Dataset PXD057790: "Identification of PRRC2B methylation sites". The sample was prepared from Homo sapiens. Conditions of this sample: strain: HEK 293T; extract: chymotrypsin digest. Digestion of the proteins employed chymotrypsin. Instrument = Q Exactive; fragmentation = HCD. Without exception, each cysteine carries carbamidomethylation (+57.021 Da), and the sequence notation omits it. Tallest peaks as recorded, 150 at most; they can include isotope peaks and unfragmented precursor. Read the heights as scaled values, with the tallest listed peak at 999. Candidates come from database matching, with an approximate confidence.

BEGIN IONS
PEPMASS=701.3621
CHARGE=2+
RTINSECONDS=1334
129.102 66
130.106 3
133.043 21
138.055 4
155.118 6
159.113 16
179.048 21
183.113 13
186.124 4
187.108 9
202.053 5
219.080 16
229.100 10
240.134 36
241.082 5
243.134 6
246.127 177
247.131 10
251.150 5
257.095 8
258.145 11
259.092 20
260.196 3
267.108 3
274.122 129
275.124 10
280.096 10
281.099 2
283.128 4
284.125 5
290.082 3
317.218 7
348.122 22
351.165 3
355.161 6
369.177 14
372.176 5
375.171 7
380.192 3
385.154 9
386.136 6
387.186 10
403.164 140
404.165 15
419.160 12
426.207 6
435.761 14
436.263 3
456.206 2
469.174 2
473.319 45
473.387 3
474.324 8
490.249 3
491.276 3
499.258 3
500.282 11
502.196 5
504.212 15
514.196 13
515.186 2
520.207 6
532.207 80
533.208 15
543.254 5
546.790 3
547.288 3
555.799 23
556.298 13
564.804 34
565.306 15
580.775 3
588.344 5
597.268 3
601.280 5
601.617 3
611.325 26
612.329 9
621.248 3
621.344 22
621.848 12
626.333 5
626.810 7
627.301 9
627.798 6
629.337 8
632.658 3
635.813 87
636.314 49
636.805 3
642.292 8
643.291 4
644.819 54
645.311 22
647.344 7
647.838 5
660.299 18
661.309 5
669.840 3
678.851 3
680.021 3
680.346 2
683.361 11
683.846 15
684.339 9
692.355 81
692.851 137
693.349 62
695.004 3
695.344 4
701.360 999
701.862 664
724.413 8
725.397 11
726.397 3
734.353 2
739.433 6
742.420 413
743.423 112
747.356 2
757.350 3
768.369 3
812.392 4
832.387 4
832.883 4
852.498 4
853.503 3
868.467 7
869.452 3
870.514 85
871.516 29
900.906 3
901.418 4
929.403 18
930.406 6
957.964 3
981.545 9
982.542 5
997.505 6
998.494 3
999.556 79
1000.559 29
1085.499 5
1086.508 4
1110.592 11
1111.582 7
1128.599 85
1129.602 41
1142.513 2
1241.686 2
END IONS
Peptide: CLEEKPGDRGKL, probability 99%
Modified residues: only the fixed ones | Precursor mass error: +1.0 ppm | Matched intensity: 89% | Backbone bonds with an ion: 11 of 11 | Protein: Large ribosomal subunit protein uL2 (RPL8, P62917) | Position in protein: 115-126 | Protein's organism: Homo sapiens
Explained peaks:
701.360: precursor(2+)
701.862: precursor(2+) M+1
742.420: y7
246.127: a2
403.164: b3
692.851: precursor-17(2+)
274.122: b2
743.423: y7 M+1
635.813: b11(2+)
870.514: y8
1128.599: y10
692.355: precursor-18(2+)
532.207: b4
999.556: y9
693.349: precursor-17(2+) M+1
636.314: b11(2+) M+1
473.319: y4
1129.602: y10 M+1
240.134: internal EK-18
564.804: y10(2+)
871.516: y8 M+1
1000.559: y9 M+1
611.325: internal PGDRGK
555.799: y10-18(2+)
621.344: y11(2+)
133.043: a1
259.092: internal EE
660.299: b5
929.403: b8
504.212: a4
533.208: b4 M+1
565.306: y10(2+) M+1
404.165: b3 M+1
369.177: internal EEK-18
435.761: y8(2+)
514.196: b4-18
556.298: y10-18(2+) M+1
621.848: y11(2+) M+1
725.397: y7-17
1110.592: y10-18
500.282: y9(2+)
258.145: internal EK
247.131: a2 M+1
275.124: b2 M+1
387.186: internal EEK
612.329: internal PGDRGK M+1
627.301: b11-17(2+)
981.545: y9-18
385.154: b3-18
724.413: y7-18
642.292: b5-18
474.324: y4 M+1
1111.582: y10-17
375.171: a3
626.810: b11-18(2+)
317.218: y3
930.406: b8 M+1
243.134: internal LE
627.798: b11-17(2+) M+1
426.207: internal PGDR
241.082: internal EE-18
372.176: internal LEE
982.542: y9-18 M+1
1085.499: b9
588.344: y5
543.254: b9(2+)
186.124: internal GK
852.498: y8-18
1086.508: b9 M+1
643.291: b5-18 M+1
436.263: y8(2+) M+1
491.276: y9-18(2+)
853.503: y8-18 M+1
260.196: y2
757.350: b6
726.397: y7-17 M+1
1241.686: y11